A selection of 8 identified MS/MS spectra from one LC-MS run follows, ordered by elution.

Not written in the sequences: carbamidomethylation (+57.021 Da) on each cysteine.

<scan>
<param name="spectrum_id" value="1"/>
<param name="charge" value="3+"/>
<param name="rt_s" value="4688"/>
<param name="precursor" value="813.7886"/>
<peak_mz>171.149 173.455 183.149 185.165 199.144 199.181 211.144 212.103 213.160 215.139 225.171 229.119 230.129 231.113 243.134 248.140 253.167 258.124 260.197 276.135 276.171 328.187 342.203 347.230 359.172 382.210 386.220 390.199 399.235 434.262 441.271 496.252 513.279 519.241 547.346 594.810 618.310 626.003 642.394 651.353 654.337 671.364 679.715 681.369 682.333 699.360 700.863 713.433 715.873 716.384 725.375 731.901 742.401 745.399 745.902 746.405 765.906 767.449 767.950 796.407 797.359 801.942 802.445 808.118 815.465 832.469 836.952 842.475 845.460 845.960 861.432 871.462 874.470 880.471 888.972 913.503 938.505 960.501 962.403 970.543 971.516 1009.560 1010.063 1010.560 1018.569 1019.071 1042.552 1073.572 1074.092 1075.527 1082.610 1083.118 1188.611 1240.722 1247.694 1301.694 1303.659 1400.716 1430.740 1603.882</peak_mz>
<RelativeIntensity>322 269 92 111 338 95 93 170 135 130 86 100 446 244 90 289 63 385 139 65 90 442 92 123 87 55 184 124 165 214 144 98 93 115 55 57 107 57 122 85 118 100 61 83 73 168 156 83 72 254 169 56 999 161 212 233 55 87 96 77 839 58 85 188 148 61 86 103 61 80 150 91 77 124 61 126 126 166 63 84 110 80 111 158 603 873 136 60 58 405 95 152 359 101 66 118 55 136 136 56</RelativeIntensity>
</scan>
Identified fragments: {"1019.071": "y17(2+) 13C", "1018.569": "y17(2+)", "258.124": "b2-H2O", "248.140": "a2", "434.262": "y4", "808.118": "p-NH3(3+)", "386.220": "b3-H2O", "1010.560": "y17-NH3(2+) 13C", "1083.118": "y18(2+) 13C", "260.197": "y2", "913.503": "y15(2+)", "938.505": "b15-NH3(2+)", "347.230": "y3", "1010.063": "y17-NH3(2+)", "1240.722": "y11", "767.950": "y13(2+) 13C", "1082.610": "y18(2+)", "767.449": "y13(2+)", "1009.560": "y17-H2O(2+)", "874.470": "b14-NH3(2+)", "276.135": "b2", "547.346": "y5"}
Ranking:
- QFKPLYEHRPQLINQISSIK, probability 90%
Theoretical neutral mass: 2438.3434 Da | Share of listed intensity explained: 27% | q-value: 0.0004

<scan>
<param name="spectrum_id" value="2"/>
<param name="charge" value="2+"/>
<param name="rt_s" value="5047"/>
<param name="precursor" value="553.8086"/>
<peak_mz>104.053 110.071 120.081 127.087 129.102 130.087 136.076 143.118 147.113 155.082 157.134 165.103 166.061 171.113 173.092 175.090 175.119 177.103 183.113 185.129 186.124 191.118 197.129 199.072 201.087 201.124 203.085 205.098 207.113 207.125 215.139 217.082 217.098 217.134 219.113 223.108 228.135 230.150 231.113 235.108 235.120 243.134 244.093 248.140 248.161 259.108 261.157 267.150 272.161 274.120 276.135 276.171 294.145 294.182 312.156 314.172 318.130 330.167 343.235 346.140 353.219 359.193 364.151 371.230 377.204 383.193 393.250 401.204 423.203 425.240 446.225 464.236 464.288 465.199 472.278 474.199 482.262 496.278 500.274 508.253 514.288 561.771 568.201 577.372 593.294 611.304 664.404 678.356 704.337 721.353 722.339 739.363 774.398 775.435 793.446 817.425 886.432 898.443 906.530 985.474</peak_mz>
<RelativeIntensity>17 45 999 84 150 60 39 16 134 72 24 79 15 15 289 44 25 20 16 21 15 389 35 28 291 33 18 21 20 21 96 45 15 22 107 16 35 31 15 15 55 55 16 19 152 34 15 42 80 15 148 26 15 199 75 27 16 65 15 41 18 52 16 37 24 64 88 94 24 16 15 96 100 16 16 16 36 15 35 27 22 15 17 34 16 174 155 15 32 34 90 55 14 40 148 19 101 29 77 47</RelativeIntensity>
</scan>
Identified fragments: {"120.081": "imm F", "201.087": "b2", "173.092": "a2", "294.182": "y2", "664.404": "y6", "129.102": "y1-H2O", "793.446": "y7", "147.113": "y1", "464.288": "y4", "215.139": "internal EI-CO", "401.204": "internal ESIA", "393.250": "y3", "272.161": "internal SIA", "906.530": "y8", "312.156": "internal IES-H2O", "330.167": "internal IES", "130.087": "y1-NH3", "243.134": "internal EI", "217.082": "internal ES", "775.435": "y7-H2O", "371.230": "internal SIAV", "577.372": "y5", "201.124": "internal SI", "199.072": "internal ES-H2O", "314.172": "b3", "276.171": "y2-H2O", "157.134": "internal IA-CO", "185.129": "internal IA", "183.113": "internal SI-H2O", "143.118": "internal AV-CO", "171.113": "internal AV"}
Ranking:
- AEIESIAVFK, probability 99%
Theoretical neutral mass: 1105.6019 Da | Share of listed intensity explained: 54% | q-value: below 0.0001
Probable second peptide in the scan: AFFQFSETK (2+), giving b2 219.113, y2 248.161, y3 377.204, y4 464.236, y5 611.304, y6 739.363, y7 886.432

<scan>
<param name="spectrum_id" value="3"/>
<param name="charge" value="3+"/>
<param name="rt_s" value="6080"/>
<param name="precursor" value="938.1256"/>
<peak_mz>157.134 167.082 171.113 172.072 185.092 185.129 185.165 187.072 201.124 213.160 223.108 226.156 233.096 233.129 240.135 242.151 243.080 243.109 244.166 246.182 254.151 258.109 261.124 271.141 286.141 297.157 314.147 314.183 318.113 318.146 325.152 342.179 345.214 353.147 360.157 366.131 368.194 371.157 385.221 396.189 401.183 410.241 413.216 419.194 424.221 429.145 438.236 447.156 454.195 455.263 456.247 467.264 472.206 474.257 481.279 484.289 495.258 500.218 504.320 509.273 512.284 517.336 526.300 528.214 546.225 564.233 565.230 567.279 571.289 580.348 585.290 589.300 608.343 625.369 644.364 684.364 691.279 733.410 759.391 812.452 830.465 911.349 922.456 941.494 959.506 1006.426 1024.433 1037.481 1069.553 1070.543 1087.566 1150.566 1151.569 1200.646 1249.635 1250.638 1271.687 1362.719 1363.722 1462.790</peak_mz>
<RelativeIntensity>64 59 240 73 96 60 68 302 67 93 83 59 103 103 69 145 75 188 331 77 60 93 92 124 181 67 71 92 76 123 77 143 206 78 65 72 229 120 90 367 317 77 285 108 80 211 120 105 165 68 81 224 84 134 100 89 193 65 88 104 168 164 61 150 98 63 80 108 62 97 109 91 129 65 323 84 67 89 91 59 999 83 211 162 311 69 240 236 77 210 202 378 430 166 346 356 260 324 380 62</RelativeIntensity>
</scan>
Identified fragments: {"830.465": "y8", "959.506": "y9", "1271.687": "y12", "1024.433": "b9", "429.145": "b4-H2O", "1070.543": "y10-NH3", "1087.566": "y10", "286.141": "internal GEV", "1200.646": "y11", "517.336": "y5", "941.494": "y9-H2O", "528.214": "b5-H2O", "318.146": "internal PYG", "371.157": "internal PSEG", "585.290": "internal PSEGTI", "419.194": "internal PYGT", "447.156": "b4", "233.096": "a2", "546.225": "b5", "589.300": "internal PYGTVA", "733.410": "y7", "472.206": "internal PSEGT", "911.349": "b8", "1069.553": "y10-H2O", "246.182": "y2", "318.113": "b3", "243.080": "b2-H2O", "366.131": "internal YSD", "1006.426": "b9-H2O", "691.279": "b6-H2O", "812.452": "y8-H2O"}
Ranking:
- EMGEVYSDLPYGTVALQEPSEGTIVK, probability 99%
Theoretical neutral mass: 2811.3524 Da | Share of listed intensity explained: 33% | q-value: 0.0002
Probable second peptide in the scan: VAAGNVLVLDYDGIETPK (2+), giving b2 171.113, b3 242.151, y2 244.166, y3 345.214, b5 413.216, y4 474.257, b6 512.284, b7 625.369, y6 644.364, y7 759.391, y8 922.456, y9 1037.481, y10 1150.566, y11 1249.635, y12 1362.719

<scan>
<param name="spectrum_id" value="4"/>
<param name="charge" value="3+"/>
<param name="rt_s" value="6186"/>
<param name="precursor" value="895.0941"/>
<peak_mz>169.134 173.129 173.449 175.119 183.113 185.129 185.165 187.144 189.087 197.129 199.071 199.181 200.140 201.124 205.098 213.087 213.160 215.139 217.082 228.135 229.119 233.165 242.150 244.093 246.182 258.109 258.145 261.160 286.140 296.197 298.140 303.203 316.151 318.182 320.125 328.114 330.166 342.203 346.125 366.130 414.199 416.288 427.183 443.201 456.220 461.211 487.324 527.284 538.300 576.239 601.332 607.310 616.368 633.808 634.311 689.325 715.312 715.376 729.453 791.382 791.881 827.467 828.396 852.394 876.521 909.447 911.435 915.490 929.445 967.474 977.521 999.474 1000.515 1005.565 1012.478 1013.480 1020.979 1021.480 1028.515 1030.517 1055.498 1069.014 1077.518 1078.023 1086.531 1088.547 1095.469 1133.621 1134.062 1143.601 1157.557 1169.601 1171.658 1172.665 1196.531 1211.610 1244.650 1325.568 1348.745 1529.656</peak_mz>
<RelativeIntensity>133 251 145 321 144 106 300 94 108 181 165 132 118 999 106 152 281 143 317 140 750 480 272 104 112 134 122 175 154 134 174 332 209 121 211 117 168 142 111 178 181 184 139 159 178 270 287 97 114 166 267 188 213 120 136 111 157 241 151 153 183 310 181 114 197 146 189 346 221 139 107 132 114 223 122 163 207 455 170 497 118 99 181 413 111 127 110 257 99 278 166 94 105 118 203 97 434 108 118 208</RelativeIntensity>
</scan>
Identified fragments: {"201.124": "a2", "229.119": "b2", "303.203": "y3", "487.324": "y5", "242.150": "internal ALG", "1133.621": "y10", "1005.565": "y9", "616.368": "y6", "316.151": "b3", "876.521": "y8", "416.288": "y4", "298.140": "b3-H2O", "330.166": "internal SEL", "729.453": "y7", "427.183": "b4-H2O", "967.474": "y17-CH4SO(2+)", "999.474": "y17(2+)", "1348.745": "y12", "328.114": "internal ESE-H2O", "246.182": "y2", "346.125": "internal ESE"}
Ranking:
- VESELQEM[Oxidation]DEESKQEFLEALGVK, probability 99%
Theoretical neutral mass: 2682.2582 Da | Share of listed intensity explained: 27% | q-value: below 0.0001

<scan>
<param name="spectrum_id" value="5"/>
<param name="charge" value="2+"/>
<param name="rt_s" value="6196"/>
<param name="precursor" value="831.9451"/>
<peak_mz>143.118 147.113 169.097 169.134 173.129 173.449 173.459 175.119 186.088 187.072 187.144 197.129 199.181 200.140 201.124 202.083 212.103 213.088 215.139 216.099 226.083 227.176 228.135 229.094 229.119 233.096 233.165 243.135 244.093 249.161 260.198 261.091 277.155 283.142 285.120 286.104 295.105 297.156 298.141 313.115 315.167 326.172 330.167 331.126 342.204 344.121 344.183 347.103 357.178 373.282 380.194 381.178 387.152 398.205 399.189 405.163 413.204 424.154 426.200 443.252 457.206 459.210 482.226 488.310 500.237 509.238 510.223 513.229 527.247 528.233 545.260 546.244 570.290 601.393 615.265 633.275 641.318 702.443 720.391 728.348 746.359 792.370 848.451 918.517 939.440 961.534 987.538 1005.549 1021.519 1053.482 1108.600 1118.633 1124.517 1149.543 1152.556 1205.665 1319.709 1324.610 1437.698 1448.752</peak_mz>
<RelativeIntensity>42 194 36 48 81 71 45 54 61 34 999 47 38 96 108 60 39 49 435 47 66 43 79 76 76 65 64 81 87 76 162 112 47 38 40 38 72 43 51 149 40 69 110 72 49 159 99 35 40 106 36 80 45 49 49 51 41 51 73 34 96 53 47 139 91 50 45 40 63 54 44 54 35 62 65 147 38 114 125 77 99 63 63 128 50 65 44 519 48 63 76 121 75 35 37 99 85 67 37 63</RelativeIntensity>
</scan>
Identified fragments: {"187.144": "a2", "1005.549": "y9", "215.139": "b2", "147.113": "y1", "260.198": "y2", "313.115": "internal ENS-H2O", "488.310": "y4", "918.517": "y8", "1118.633": "y10", "702.443": "y6", "330.167": "internal TLD", "201.124": "internal SI", "373.282": "y3", "1205.665": "y11", "344.183": "b3", "244.093": "internal EN", "1319.709": "y12", "173.129": "internal SI-CO", "243.135": "internal LE", "728.348": "b7-NH3", "229.119": "internal LD", "331.126": "internal ENS", "326.172": "b3-H2O", "226.083": "internal EN-H2O", "1448.752": "y13", "527.247": "b5-H2O", "601.393": "y5", "202.083": "internal NS", "528.233": "b5-NH3", "459.210": "internal ETLD", "405.163": "internal SSET", "342.204": "internal LDI", "216.099": "internal EN-CO", "197.129": "b2-H2O", "987.538": "y9-H2O", "545.260": "b5", "297.156": "internal NSI-H2O", "227.176": "internal IL", "315.167": "internal NSI", "357.178": "internal LEN", "199.181": "internal IL-CO", "641.318": "b6-NH3", "443.252": "internal TLDI"}
Ranking:
- TLENSISSETLDILK, probability 99%
Theoretical neutral mass: 1661.8723 Da | Share of listed intensity explained: 59% | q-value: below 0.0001
Probable second peptide in the scan: NNDIIIATCGESVFIQGTTNSIK (3+), giving b2 229.094, b3 344.121, b4 457.206, b5 570.290, y7 720.391, y8 848.451, y9 961.534, y10 1108.600

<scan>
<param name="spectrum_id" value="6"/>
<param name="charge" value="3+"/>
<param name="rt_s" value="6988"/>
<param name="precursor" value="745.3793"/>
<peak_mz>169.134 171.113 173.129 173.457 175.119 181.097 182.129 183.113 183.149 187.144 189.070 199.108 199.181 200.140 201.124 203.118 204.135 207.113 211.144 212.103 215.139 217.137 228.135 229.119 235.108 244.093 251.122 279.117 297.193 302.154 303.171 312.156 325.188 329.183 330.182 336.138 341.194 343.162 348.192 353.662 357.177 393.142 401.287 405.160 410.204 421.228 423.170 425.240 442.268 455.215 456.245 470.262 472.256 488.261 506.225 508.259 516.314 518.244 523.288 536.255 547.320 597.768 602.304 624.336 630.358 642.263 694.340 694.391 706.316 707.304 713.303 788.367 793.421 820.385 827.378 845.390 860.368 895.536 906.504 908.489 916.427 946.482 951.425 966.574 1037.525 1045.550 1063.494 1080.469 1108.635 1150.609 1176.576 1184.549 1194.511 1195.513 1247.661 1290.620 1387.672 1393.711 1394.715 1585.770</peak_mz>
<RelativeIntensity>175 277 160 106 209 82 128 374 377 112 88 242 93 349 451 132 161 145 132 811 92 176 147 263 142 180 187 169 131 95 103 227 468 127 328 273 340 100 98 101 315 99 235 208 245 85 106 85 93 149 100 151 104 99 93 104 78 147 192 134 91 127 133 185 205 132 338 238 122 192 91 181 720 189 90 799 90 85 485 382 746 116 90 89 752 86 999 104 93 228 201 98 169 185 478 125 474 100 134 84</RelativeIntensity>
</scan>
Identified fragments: {"1063.494": "y10", "845.390": "y8", "916.427": "y9", "1387.672": "y13", "325.188": "internal PNI", "201.124": "b2", "183.113": "b2-H2O", "341.194": "y3", "694.340": "y13(2+)", "330.182": "b3-H2O", "336.138": "internal FMG", "410.204": "internal PTPN", "1176.576": "y11", "523.288": "internal PTPNI", "788.367": "y7", "244.093": "internal GGE", "204.135": "y2", "173.129": "a2", "518.244": "b5-H2O", "536.255": "b5", "602.304": "y5", "1290.620": "y12", "423.170": "internal SFMG", "472.256": "internal PNIF", "508.259": "a5", "488.261": "y4", "348.192": "b3", "302.154": "internal MGL", "827.378": "y8-H2O", "1585.770": "y15"}
Ranking:
- ISFMGLPTPNIFAGGENFHGK, probability 90%
Theoretical neutral mass: 2233.0990 Da | Share of listed intensity explained: 38% | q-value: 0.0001

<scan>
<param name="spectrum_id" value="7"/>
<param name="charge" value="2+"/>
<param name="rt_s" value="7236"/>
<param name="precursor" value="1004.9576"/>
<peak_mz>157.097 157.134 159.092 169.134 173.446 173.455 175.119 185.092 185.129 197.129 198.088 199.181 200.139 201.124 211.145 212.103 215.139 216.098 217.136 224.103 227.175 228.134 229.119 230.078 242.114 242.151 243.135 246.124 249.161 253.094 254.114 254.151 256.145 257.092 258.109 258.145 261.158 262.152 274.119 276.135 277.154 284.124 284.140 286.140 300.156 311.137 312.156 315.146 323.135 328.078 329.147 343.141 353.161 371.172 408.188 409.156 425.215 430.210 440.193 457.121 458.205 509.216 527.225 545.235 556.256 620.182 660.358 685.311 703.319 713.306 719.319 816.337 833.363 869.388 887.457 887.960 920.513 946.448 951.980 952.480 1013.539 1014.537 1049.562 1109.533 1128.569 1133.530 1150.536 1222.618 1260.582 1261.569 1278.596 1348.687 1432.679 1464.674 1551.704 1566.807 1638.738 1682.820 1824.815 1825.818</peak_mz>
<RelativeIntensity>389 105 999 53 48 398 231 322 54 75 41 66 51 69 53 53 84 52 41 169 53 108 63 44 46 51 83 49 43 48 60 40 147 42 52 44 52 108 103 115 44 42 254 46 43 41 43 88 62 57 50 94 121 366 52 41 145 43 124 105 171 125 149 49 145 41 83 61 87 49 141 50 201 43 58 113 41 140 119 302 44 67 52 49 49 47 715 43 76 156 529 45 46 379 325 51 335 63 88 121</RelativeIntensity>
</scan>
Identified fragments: {"159.092": "imm W", "1150.536": "y9", "1278.596": "y10", "157.097": "a2", "1464.674": "y11", "371.172": "b3", "1638.738": "y13", "1551.704": "y12", "185.092": "b2", "284.140": "internal PW", "175.119": "y1", "833.363": "y6", "458.205": "b4", "1261.569": "y10-NH3", "527.225": "b5-H2O", "256.145": "internal PW-CO", "556.256": "y4", "425.215": "y3", "719.319": "y5", "946.448": "y7", "440.193": "b4-H2O", "1825.818": "y14 13C", "353.161": "b3-H2O", "276.135": "internal QF", "262.152": "y2", "228.134": "internal LN", "274.119": "internal WS", "1824.815": "y14", "315.146": "internal WQ", "1260.582": "y10-H2O", "408.188": "y3-NH3", "200.139": "internal LN-CO", "816.337": "y6-NH3", "246.124": "internal WS-CO", "713.306": "b6-H2O", "545.235": "b5", "430.210": "a4", "409.156": "internal NYM"}
Ranking:
- SPWSSWQFGLNYMYSR, probability 99%
Theoretical neutral mass: 2007.8938 Da | Share of listed intensity explained: 64% | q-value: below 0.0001

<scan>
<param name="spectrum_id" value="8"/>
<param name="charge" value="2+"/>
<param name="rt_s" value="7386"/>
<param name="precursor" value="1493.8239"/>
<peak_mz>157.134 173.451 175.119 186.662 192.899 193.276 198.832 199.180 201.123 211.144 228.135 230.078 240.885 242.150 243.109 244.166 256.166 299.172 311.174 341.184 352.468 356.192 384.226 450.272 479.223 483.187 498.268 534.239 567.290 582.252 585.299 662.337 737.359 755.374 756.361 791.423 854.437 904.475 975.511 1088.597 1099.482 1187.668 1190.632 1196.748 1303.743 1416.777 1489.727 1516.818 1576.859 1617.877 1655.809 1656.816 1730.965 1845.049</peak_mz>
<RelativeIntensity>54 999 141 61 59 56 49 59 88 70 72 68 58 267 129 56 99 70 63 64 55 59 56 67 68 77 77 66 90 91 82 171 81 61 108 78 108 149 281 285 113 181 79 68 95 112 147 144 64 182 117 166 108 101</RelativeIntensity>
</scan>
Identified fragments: {"1088.597": "y9", "975.511": "y8", "1617.877": "y14", "1187.668": "y10", "662.337": "y5", "904.475": "y7", "1516.818": "y13", "1730.965": "y15", "854.437": "b9-H2O", "756.361": "b8-NH3", "256.166": "b3", "567.290": "b6-H2O", "585.299": "b6", "498.268": "b5", "299.172": "internal IAN", "534.239": "y4", "755.374": "b8-H2O", "356.192": "internal IQN", "384.226": "b4"}
Ranking:
- AAIQNSTSVASLLLTTEVVIANKKEEEK, probability 90%
Theoretical neutral mass: 2985.6234 Da | Share of listed intensity explained: 37% | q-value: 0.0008

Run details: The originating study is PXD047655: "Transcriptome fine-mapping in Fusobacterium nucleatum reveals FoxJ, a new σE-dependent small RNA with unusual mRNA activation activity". The sample was sourced from Fusobacterium nucleatum subsp. nucleatum ATCC 23726. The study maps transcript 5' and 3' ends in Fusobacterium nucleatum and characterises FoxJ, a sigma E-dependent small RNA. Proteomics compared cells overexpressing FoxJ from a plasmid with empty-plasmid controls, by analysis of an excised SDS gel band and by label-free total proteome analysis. enzyme=trypsin. Fragment spectra were generated by HCD and measured on Orbitrap Fusion.